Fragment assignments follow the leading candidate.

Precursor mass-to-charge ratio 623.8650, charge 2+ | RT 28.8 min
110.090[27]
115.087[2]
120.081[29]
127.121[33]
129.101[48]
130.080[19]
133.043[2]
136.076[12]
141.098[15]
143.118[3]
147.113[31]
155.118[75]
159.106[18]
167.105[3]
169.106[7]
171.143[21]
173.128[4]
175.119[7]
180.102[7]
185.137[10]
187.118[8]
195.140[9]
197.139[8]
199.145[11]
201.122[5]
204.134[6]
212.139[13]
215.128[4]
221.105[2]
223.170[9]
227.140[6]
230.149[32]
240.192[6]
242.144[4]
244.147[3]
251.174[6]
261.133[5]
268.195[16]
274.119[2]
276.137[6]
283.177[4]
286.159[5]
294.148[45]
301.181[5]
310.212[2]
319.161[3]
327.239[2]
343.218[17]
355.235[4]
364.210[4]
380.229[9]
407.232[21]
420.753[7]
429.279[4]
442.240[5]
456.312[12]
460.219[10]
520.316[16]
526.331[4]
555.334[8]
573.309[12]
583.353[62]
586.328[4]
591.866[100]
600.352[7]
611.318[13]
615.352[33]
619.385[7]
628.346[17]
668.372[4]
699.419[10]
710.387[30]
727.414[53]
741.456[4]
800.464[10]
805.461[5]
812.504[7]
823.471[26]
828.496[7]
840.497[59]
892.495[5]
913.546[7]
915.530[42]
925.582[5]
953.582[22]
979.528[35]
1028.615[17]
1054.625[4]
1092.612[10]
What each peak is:
mz,ion
147.113,y(1)
294.148,y(2)
407.232,y(3)
520.316,y(4)
619.385,y(5)
805.461,y(6)
892.495,y(7)
979.528,y(8)
1092.612,y(9)
155.118,b(1)
355.235,b(3)
628.346,b(5)
727.414,b(6)
364.210,b(6)(2+)
840.497,b(7)
420.753,b(7)(2+)
953.582,b(8)
129.101,y(1)-H2O
230.149,y(2)-CH4SO
276.137,y(2)-H2O
828.496,y(7)-CH4SO
915.530,y(8)-CH4SO
1028.615,y(9)-CH4SO
251.174,b(2)-NH3
611.318,b(5)-NH3
710.387,b(6)-NH3
823.471,b(7)-NH3
127.121,a(1)
327.239,a(3)
600.352,a(5)
699.419,a(6)
812.504,a(7)
925.582,a(8)
591.866,prec-CH4SO(2+)
615.352,prec-NH3(2+)
173.128,LS-CO internal
201.122,LS internal
274.119,SW internal
460.219,SSWV internal
Interpretation: (+26.02)-KLSSWVLLM(+15.99)K (0.90)
Modifications: an acetaldehyde adduct on the N-terminus and oxidation on M9 | Calculated monoisotopic mass: 1245.7155 Da | Mass error: -0.1 ppm | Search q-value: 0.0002 | Organism: Homo sapiens | Neutral mass: 1245.715 Da | Residues whose order the peaks leave open: none

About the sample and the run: The biological material was derived from Homo sapiens. The proteins were cleaved with trypsin. The instrument in this experiment was Orbitrap Exploris 480.